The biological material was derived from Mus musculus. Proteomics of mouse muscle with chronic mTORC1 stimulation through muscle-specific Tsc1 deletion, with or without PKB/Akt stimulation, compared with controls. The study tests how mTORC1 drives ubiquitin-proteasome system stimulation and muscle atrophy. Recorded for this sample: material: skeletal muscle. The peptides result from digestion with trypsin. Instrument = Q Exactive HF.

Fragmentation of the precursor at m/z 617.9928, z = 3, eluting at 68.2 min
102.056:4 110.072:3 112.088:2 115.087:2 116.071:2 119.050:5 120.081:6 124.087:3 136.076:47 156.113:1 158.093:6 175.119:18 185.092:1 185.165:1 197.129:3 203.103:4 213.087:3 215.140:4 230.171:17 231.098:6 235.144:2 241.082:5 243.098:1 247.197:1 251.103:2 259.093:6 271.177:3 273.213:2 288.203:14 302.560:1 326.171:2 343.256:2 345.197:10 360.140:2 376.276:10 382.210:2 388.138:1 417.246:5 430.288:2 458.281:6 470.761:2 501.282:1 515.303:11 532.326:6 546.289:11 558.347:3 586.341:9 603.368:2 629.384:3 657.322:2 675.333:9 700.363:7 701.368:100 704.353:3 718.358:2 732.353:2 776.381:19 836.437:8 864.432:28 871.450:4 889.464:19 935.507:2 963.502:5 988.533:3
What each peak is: y1 175.12; y2 288.20; y3 417.25; y4 546.29; y5 675.33; y6 776.38; y7 889.46; y8 988.53; b1 345.20; b2 458.28; b3 515.30; b4 586.34; b5 701.37; b6 864.43; b7 963.50; y1-NH3 158.09; y2-NH3 271.18; y5-H2O 657.32; y7-H2O 871.45; a2 430.29; a4 558.35; a6 836.44; a7 935.51; internal-LT-H2O 197.13; internal-TE-CO 203.10; internal-TE-H2O 213.09; internal-LT 215.14; internal-TE 231.10; internal-EE-H2O 241.08; internal-EE 259.09; internal-TEE 360.14; internal-EEE 388.14; Imm-E 102.06; Imm-R-NH3 112.09; Imm-Y 136.08; intact tag 230.17
Candidate peptides: {"[TMT6plex]-DLGADYVLTEEELR": 0.99}
Modified residues: a TMT 6/10/11-plex tag on the N-terminus | Chemical formula: C78[13C]4H131N18[15N]O29 | Precursor mass error: +5.5 ppm | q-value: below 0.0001 | Species: Mus musculus | Measured neutral mass: 1850.957 Da | Order taken from the database: none